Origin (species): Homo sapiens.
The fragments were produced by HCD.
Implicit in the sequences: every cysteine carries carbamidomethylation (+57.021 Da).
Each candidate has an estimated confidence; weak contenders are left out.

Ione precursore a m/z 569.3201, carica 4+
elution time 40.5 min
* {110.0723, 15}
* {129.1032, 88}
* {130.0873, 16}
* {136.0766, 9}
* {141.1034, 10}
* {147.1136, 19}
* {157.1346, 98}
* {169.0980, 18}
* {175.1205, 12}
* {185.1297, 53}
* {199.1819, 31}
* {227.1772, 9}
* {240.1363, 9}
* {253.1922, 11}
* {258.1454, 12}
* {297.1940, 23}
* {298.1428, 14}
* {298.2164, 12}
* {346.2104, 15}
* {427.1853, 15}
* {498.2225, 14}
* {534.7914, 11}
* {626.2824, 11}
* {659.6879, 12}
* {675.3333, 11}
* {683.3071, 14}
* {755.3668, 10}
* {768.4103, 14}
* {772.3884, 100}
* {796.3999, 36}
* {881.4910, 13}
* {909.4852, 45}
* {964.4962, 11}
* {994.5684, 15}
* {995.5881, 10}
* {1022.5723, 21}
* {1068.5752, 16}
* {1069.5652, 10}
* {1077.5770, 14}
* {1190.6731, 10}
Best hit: ALILEDRPANLPAKPAEEAQK - 0.90
Modified residues: none
Molecular formula: C100H168N28O32
Calculated mass: 2273.2379 Da
Bond coverage: 7 of 20
Source protein: TBC1 domain family member 14 (TBC1D14, Q9P2M4)
Organism: Homo sapiens
Measured neutral mass: 2273.251 Da
Residues the ladder does not order: A1-L2, L4-L11, P12-K14, A16-E18, A19-Q20
Explained peaks: 772.3884 y7, 157.1346 a2, 129.1032 y1-H2O, 185.1297 b2, 199.1819 int. LI-CO, 297.1940 int. PAK, 147.1136 y1, 169.0980 int. PA, 1068.5752 y10, 130.0873 y1-NH3, 427.1853 int. PAEE, 346.2104 y3, 298.1428 int. PAE, 498.2225 int. PAEEA, 659.6879 y18³⁺, 258.1454 y2-NH3, 298.2164 b3, 626.2824 int. PAEEAQ, 675.3333 y6, 534.7914 y10²⁺, 141.1034 int. PA-CO, 755.3668 y7-NH3, 227.1772 int. LI